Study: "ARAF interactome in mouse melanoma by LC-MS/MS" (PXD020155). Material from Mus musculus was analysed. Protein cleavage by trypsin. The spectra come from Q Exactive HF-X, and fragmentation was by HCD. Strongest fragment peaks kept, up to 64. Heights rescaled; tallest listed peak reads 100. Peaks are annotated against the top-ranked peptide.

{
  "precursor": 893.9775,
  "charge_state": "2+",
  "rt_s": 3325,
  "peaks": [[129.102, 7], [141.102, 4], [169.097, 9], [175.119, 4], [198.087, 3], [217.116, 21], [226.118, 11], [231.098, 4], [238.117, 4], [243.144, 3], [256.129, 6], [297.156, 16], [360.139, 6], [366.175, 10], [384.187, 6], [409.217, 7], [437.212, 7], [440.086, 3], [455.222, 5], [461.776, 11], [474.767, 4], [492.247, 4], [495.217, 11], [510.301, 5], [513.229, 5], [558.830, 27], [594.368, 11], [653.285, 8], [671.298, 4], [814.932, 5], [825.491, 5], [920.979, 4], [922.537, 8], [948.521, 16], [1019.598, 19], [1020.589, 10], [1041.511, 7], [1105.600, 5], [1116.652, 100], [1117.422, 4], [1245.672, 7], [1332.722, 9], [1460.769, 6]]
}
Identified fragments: 141.102: int(AP-CO) | 169.097: int(AP) | 175.119: y1 | 226.118: int(PAG) | 238.117: b3-H2O | 256.129: b3 | 297.156: int(APAG) | 366.175: b5-H2O | 384.187: b5 | 437.212: b6-H2O | 455.222: b6 | 461.776: y10^2 | 510.301: y11^2 | 513.229: int(PAGASE) | 558.830: y12^2 | 653.285: b8-H2O | 671.298: b8 | 814.932: y18^2 | 825.491: y9 | 922.537: y10 | 1019.598: y11 | 1041.511: b12-H2O | 1116.652: y12 | 1245.672: y13 | 1332.722: y14 | 1460.769: y16
Top candidate: SAPAGASEPPPPGGVGLGIR, probability 0.99
Bond coverage: 11 of 19; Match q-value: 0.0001; Precursor neutral mass: 1785.940 Da; Stretches of unproven order: S1-A2, P12-I19